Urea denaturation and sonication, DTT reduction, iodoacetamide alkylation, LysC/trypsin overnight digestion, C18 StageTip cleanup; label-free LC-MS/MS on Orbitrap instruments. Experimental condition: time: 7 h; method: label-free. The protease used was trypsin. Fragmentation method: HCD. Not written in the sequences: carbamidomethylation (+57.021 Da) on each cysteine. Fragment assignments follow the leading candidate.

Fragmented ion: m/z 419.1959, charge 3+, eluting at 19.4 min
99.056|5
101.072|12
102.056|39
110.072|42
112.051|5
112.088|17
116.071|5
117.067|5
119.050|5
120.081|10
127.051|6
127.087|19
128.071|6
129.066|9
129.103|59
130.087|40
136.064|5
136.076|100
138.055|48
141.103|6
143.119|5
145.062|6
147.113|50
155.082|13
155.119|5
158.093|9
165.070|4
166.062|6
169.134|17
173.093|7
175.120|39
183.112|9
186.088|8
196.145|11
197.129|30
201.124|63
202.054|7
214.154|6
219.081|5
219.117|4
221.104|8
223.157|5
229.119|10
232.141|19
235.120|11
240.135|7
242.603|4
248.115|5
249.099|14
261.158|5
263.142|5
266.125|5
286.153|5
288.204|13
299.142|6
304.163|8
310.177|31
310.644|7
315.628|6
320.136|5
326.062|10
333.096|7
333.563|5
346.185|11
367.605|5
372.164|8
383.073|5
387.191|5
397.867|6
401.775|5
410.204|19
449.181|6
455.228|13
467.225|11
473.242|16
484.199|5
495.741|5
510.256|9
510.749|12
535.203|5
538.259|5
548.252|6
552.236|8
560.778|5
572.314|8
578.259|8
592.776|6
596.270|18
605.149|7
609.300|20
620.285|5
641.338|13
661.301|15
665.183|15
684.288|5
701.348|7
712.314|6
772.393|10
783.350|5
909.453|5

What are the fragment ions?
147.113 y1, 310.177 y2, 473.242 y3, 572.314 y4, 701.348 y5, 772.393 y6, 909.453 y7, 455.228 y7^2, 592.776 y9^2, 219.081 b2, 484.199 b4, 242.603 b4^2, 684.288 b6, 783.350 b7, 129.103 y1-H2O, 130.087 y1-NH3, 510.256 y8-H2O^2, 510.749 y8-NH3^2, 560.778 y9-CH4SO^2, 155.082 b2-CH4SO, 620.285 b6-CH4SO, 397.867 precursor-CH4SO^3, 101.072 immonium Q, 102.056 immonium E, 110.072 immonium H, 136.076 immonium Y

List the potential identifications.
AM[+15.9949]QHAEVYYK (0.99)

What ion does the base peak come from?
Peak at m/z 136.076, assigned immonium Y: the immonium ion of tyrosine.

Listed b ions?
b2, b4, b6 and b7.

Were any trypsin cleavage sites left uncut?
None present.